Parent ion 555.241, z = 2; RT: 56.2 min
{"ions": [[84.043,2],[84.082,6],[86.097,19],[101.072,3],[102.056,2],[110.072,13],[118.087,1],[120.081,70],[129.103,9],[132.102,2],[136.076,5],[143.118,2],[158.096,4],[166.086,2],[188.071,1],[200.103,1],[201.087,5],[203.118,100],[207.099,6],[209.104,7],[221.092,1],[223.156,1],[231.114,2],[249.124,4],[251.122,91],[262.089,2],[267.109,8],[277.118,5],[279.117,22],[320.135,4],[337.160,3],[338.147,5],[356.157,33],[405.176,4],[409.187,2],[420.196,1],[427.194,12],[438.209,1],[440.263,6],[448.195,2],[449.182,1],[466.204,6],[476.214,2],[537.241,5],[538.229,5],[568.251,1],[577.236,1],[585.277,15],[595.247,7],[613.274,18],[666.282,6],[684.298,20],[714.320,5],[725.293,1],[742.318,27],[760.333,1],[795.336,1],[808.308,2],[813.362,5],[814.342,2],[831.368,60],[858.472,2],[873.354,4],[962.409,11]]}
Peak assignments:
251.12	a2
120.08	immonium F
831.37	y7
356.16	y3
279.12	b2
684.30	y6
110.07	immonium H
427.19	y4
962.41	y8
267.11	int HE
209.10	int AH
666.28	y6-H2O
466.20	int EQAH
538.23	y5-NH3
338.15	y3-H2O
277.12	int FE
813.36	y7-H2O
201.09	y2-H2O
537.24	y5-H2O
249.12	int FE-CO
405.18	int FEQ
101.07	immonium Q
84.04	immonium E-H2O
476.21	int FEQA
102.06	immonium E
814.34	y7-NH3
409.19	y4-H2O
200.10	int QA
Proposed peptide: FMFEQAHEA
Est. probability: 0.99
PTMs: none
Calculated monoisotopic mass: 1108.4648 Da
Matched intensity: 61%
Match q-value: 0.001
Species: Homo sapiens
Measured neutral mass: 1108.467 Da

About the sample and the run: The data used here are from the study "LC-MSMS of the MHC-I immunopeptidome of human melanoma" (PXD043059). This sample is of Homo sapiens origin. The peptides were analyzed without enzymatic digestion. Mass spectrometer used: orbitrap.